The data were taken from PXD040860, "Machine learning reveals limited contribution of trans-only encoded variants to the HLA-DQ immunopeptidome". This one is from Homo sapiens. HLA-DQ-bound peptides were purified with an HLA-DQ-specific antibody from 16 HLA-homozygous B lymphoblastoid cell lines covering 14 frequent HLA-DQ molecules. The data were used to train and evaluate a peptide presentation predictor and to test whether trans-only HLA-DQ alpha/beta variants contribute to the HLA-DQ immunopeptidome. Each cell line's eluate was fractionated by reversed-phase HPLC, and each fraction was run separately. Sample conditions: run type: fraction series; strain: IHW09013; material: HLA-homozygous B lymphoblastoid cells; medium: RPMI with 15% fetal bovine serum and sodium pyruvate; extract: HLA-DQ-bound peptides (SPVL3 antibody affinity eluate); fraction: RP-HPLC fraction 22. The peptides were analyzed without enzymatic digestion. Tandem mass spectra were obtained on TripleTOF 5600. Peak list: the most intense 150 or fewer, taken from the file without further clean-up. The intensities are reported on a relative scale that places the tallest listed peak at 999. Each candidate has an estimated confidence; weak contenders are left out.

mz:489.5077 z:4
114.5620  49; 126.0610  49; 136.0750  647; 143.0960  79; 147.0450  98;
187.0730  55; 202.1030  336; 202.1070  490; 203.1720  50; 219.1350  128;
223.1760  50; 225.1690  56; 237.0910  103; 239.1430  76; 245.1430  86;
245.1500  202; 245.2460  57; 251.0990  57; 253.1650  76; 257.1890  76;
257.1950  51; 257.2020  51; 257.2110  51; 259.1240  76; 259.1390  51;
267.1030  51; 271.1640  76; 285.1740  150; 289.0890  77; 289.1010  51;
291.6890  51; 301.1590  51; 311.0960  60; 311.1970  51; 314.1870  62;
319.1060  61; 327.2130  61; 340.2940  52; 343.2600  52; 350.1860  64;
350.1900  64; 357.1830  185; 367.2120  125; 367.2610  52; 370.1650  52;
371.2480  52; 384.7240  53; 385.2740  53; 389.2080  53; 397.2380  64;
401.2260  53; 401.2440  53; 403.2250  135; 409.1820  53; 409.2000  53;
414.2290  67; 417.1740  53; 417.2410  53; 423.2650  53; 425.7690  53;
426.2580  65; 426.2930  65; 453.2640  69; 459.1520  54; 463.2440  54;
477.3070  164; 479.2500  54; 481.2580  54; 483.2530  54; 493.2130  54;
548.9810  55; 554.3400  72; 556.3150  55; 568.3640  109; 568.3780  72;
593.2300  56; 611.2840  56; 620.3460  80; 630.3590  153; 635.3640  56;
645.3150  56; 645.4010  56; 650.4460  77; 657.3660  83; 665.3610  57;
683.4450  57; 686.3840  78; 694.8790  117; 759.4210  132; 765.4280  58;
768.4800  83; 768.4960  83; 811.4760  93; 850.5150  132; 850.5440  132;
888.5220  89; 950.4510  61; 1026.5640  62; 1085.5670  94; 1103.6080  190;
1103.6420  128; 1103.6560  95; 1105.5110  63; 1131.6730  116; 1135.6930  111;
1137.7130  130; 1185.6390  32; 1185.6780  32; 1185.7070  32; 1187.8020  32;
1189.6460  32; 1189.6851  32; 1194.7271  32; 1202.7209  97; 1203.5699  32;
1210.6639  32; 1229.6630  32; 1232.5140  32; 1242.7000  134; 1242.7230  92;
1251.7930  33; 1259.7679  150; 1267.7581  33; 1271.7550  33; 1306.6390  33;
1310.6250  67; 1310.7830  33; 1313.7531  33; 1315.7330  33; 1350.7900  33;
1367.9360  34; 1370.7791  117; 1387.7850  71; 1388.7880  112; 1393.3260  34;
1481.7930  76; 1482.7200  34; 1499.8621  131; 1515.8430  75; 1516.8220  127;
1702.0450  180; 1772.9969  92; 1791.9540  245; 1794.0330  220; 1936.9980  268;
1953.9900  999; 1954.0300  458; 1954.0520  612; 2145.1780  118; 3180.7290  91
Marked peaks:
620.3460 y5
1103.6420 y9
1202.7209 y10
1259.7679 y11
630.3590 y11^2+
1388.7880 y12
694.8790 y12^2+
1516.8220 y13
548.9810 y14^3+
1791.9540 y15
311.0960 b2
1185.6780 y10-NH3
1242.7000 y11-NH3
1370.7791 y12-H2O
686.3840 y12-NH3^2+
136.0750 imm. Y
Proposed peptides:
1) YM[+15.9949]KQEGVEVRVARIFN (prob. 99%)
PTMs: oxidation on M2; Chemical formula: C86H139N25O25S; Calculated monoisotopic mass: 1954.0095 Da; Precursor mass error: -4.0 ppm; Intensity explained: 16%; Cleavages seen: 8 of 15; Protein: UDP-glucuronic acid decarboxylase 1 (UXS1, Q8NBZ7); Taxon: Homo sapiens; Neutral mass: 1954.002 Da; Order not shown by the fragments: E8-V11, A12-N16